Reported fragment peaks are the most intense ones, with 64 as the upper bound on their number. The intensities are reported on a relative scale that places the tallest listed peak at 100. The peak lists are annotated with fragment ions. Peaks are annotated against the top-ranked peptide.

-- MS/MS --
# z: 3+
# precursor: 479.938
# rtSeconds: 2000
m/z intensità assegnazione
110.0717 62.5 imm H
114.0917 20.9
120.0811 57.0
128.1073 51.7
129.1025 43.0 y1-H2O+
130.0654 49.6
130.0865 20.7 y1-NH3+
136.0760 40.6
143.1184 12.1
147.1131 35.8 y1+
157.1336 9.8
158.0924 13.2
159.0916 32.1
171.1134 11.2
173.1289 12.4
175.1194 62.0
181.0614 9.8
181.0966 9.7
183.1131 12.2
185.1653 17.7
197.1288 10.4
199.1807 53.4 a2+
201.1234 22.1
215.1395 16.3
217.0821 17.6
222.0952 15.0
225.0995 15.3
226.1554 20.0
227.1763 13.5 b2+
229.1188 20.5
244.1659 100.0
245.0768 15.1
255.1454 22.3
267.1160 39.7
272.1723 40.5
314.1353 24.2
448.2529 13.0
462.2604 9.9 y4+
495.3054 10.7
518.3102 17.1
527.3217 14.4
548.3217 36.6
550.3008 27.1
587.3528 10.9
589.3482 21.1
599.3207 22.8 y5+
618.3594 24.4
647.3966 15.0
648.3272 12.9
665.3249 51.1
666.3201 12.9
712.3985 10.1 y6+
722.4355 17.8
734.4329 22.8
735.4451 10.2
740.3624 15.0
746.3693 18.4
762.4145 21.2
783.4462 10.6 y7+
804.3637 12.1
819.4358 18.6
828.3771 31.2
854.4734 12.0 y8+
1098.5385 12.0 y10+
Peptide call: IILDEAALHLSDK
Est. probability: 99%
Modified residues: none; Formula: C64H108N16O21; Calculated monoisotopic mass: 1436.7875 Da; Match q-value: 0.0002; Neutral mass: 1436.792 Da; Residues the ladder does not order: D4-E5, L10-D12

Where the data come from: The sample was taken from Homo sapiens. Sample details: strain: HEK293T; material: cells; treatment: bait: NME4. Peptides were produced with trypsin as the protease. Recorded with HCD fragmentation (instrument: Q Exactive HF).